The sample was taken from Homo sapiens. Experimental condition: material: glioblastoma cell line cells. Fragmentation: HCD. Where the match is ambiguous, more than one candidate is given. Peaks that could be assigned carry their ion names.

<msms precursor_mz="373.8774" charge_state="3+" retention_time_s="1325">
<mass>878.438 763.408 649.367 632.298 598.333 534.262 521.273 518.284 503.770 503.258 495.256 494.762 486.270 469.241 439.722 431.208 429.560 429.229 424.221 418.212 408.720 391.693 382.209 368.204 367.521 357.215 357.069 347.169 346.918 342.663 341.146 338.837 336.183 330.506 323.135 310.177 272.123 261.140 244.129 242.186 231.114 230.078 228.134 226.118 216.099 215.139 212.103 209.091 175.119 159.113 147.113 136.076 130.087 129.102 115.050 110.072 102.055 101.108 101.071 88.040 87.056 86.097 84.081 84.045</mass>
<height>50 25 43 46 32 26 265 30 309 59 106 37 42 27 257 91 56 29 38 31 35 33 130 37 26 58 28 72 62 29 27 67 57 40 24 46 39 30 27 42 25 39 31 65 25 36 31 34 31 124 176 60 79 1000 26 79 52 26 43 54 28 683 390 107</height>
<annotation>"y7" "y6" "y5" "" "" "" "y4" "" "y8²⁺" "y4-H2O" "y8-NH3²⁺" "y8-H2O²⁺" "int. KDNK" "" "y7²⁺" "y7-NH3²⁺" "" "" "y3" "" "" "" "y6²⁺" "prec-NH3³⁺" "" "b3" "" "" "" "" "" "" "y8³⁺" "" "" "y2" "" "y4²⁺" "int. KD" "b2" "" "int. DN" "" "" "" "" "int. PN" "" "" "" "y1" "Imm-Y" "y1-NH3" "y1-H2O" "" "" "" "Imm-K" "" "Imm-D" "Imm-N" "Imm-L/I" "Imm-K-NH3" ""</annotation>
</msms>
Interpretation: LKDNKPNYK
Confidence in the match: 99%
Lower-ranked matches: -
Formula: C50H82N14O15
Monoisotopic mass: 1118.6084 Da
Bonds covered: 8 of 8